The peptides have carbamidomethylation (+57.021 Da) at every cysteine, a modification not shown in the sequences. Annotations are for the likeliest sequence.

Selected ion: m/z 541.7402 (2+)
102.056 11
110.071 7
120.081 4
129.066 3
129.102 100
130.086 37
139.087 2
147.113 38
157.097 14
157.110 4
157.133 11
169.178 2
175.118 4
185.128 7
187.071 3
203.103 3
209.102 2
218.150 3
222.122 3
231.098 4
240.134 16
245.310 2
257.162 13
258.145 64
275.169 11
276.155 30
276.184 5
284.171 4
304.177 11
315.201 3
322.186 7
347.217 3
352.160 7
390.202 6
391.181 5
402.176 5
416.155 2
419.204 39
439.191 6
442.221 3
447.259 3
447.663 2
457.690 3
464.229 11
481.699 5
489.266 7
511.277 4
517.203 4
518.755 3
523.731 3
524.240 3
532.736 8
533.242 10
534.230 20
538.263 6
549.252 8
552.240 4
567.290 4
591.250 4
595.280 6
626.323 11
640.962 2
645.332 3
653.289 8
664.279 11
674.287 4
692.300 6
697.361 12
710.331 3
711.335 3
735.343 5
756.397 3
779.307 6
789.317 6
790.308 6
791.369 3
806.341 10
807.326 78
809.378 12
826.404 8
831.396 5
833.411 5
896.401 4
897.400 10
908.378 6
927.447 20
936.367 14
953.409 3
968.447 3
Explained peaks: 147.113 [y1]; 276.155 [y2]; 391.181 [y3]; 549.252 [y5]; 664.279 [y6]; 779.307 [y7]; 304.177 [b2]; 419.204 [b3]; 534.230 [b4]; 591.250 [b5]; 692.300 [b6]; 807.326 [b7]; 936.367 [b8]; 129.102 [y1-H2O]; 130.086 [y1-NH3]; 258.145 [y2-H2O]; 402.176 [b3-NH3]; 517.203 [b4-NH3]; 674.287 [b6-H2O]; 789.317 [b7-H2O]; 276.184 [a2]; 908.378 [a8]; 532.736 [precursor-H2O 2+]; 102.056 [imm E]; 120.081 [imm F]; 533.242 [precursor-H2O 2+ 13C]
Assignment: RFN(+0.98)DGTDEK - very strong
Chemical formula: C44H67N13O19; Calculated mass: 1081.4676 Da; Backbone bonds with an ion: 7 of 8; Species: Mus musculus; Observed mass: 1081.466 Da; Order not shown by the fragments: R1-F2

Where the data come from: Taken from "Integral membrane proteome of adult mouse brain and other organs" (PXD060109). The sample originates from Mus musculus. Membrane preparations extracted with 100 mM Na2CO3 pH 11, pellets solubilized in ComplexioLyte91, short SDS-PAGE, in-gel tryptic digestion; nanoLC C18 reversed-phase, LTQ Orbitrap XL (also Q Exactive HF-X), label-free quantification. Protease for the digest: trypsin.